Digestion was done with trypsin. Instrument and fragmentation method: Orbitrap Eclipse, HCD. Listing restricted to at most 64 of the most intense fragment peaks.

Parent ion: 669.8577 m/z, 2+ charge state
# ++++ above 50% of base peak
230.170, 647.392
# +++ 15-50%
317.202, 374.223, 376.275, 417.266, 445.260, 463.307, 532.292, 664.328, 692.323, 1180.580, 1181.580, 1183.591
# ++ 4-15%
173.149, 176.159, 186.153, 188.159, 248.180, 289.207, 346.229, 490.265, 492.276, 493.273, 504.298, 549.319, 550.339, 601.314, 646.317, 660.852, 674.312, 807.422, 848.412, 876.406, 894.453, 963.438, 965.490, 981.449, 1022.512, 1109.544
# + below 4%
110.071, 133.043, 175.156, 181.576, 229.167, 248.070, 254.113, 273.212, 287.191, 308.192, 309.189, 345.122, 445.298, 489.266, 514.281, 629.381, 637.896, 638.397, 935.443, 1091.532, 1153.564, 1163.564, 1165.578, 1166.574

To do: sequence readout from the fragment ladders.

Taking the precursor at m/z 669.8577 with its charge of 2+, we get a neutral mass of 1337.701 Da.

Start at 19.018 (water plus a proton) and follow the y series from the C-terminus:
y1 376.275: +357.257 = K(+229.16)
y2 463.307: +87.032 = S
y3 550.339: +87.032 = S
y4 647.392: +97.053 = P
y5 807.422: +160.030 = C(+57.02)
y6 894.453: +87.031 = S
y7 965.490: +71.037 = A
y8 1022.512: +57.022 = G
MH+ minus the last y ion: 316.20 = S with the terminal +229.16

b ladder, starting at 1.007 for a proton, read from the N-terminus:
b1 317.202: +316.195 = S with the terminal +229.16
b2 374.223: +57.021 = G
b3 445.260: +71.037 = A
b4 532.292: +87.032 = S
b5 692.323: +160.031 = C(+57.02)
b7 876.406: +184.083 = a gap consistent with P + S
b8 963.438: +87.032 = S
(MH+ - H2O) less the final b ion: 357.26 = K(+229.16)

The peptide assignment is (tmt)-SGASC(cam)PSSK(tmt), for which the calculated mass is 1337.701 Da.

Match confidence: confident
Interpreted peaks:
y(1)	376.28
y(2)	463.31
y(3)	550.34
y(4)	647.39
y(5)	807.42
y(6)	894.45
y(7)	965.49
y(8)	1022.51
b(1)	317.20
b(2)	374.22
b(3)	445.26
b(4)	532.29
b(5)	692.32
b(7)	876.41
b(8)	963.44
y(2)-18	445.30
y(4)-18	629.38
b(4)-18	514.28
b(5)-18	674.31
a(1)	289.21
a(2)	346.23
a(3)	417.27
a(4)	504.30
a(5)	664.33
a(7)	848.41
a(8)	935.44
precursor-18(2+)	660.85
internal-SC(cam)	248.07
internal-SC(cam)P	345.12
Imm-C(cam)	133.04
cleaved tag	230.17